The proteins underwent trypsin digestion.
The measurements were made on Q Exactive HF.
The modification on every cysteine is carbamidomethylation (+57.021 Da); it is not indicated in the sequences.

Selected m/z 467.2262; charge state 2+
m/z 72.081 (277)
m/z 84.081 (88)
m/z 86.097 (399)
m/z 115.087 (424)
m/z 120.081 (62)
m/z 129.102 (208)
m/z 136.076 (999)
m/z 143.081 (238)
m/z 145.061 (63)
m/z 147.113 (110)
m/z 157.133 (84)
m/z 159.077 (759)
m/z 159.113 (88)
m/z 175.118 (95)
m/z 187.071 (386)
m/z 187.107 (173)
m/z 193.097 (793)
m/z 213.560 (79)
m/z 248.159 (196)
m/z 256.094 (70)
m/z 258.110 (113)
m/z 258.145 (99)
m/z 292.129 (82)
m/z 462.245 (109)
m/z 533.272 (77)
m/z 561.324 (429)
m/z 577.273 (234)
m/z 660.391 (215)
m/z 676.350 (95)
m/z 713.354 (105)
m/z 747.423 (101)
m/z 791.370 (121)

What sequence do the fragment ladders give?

At charge 2+, a precursor m/z of 467.2262 gives a neutral mass of 932.438 Da.

From the C-terminus, the y series, with water plus one proton (19.018) as its origin:
y1 175.118: +156.100 = R
y3 462.245: +287.127 = a gap that fits M + R, or T + W (order open)
y4 577.273: +115.028 = D
y5 676.350: +99.077 = V
y6 791.370: +115.020 = D
Subtracting the last y ion from MH+: 142.08 = a mass that would fit A + A

b ladder, read from the N-terminal end, beginning with a proton (1.007):
b2 143.081: +142.074 = a mass that would fit A + A
b3 258.110: +115.029 = D

Partial sequence: [142.074 Da]DVD[287.127 Da]R.

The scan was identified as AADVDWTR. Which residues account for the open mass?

Gap 142.074 -> AA (142.074)
Gap 287.127 -> WT (287.127)
The whole peptide comes to 932.435 Da, against 932.438 measured.

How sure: 0.99
Peaks accounted for: 72.081 V immonium, 115.087 a2, 143.081 b2, 175.118 y1, 258.110 b3, 462.245 y3, 577.273 y4, 676.350 y5, 791.370 y6